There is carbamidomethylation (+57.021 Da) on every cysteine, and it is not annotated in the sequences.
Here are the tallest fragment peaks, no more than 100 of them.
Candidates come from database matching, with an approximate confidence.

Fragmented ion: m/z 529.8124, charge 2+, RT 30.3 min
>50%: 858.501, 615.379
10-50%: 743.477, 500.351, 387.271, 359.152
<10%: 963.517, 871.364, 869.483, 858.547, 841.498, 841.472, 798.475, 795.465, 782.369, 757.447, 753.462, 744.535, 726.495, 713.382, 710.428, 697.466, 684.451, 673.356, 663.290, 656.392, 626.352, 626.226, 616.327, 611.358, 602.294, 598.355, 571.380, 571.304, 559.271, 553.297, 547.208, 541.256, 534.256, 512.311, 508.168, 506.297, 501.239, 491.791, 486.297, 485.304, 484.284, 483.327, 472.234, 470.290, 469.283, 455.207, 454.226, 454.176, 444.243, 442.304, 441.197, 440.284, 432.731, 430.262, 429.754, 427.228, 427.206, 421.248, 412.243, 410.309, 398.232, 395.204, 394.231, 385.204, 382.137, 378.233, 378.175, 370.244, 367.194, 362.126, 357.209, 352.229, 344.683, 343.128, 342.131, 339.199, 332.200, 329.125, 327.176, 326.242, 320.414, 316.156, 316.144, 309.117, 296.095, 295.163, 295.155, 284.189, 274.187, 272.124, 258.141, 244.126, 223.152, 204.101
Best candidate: SIDKDLIVR [99%]
Mods: none | Formula: C46H83N13O15 | Error: -2.7 ppm | Bonds covered: 7 of 8 | Observed mass: 1057.610 Da | Residues the ladder does not order: V8-R9
Ion assignments:
y2: 274.187
y3: 387.271
y4: 500.351
y5: 615.379
y6: 743.477
y7: 858.501
y7^2+: 429.754
y8^2+: 486.297
b4: 444.243
b5: 559.271
y3-NH3: 370.244
y4-NH3: 483.327
y5-NH3: 598.355
y7-NH3: 841.472
b5-H2O: 541.256
LIV internal: 326.242
DKD internal: 359.152

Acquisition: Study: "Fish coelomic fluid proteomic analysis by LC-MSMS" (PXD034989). The protease used was trypsin. MS instrument: timsTOF Pro.